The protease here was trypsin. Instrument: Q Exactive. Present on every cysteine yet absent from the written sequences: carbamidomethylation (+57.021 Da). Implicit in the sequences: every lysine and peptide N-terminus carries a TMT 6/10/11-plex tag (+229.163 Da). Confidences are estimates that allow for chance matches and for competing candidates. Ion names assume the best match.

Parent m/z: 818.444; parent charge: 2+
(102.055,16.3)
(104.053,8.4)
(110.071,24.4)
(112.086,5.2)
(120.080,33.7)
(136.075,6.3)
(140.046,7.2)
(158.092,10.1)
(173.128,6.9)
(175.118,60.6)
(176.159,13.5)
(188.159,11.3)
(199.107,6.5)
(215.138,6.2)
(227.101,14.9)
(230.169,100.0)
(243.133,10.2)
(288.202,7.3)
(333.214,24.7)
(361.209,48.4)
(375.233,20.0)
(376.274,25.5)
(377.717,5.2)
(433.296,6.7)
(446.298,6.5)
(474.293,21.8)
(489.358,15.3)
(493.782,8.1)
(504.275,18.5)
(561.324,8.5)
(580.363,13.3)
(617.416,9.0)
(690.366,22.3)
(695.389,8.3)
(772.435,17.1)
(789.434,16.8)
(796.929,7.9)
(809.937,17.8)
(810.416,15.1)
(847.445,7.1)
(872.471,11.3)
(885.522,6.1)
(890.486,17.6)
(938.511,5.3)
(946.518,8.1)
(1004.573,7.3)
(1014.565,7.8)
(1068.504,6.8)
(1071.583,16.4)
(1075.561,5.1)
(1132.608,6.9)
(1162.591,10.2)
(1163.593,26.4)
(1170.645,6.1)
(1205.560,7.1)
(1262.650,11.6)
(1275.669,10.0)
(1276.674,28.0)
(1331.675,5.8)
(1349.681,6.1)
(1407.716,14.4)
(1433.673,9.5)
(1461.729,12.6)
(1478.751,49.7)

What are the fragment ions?
y1 +R = 175.118; y2 +I = 288.202; y3 +S = 375.233; y4 +E = 504.275; y7 +TLE = 847.445; y8 +V = 946.518; y9 +E = 1075.561; y10 +S = 1162.591; y11 +L = 1275.669; b1 +M = 361.209; b2 +L = 474.293; b3 +S = 561.324; b4 +E = 690.366; b5 +V = 789.434; b6 +T = 890.486; b8 +LE = 1132.608; y1-NH3 = 158.092; b6-H2O = 872.471; a1 = 333.214; a2 = 446.298; immonium E = 102.055; immonium M = 104.053; immonium R-NH3 = 112.086; cleaved tag = 230.169

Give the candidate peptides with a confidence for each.
1) MLSEVTLEESIR (99%)

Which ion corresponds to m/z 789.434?
m/z 789.434 represents b5, namely the first 5 residues (MLSEV), charge 1+.

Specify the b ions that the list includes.
b1, b2, b3, b4, b5, b6 and b8.

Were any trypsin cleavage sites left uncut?
It has none.

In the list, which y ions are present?
y1, y2, y3, y4, y7, y8, y9, y10 and y11.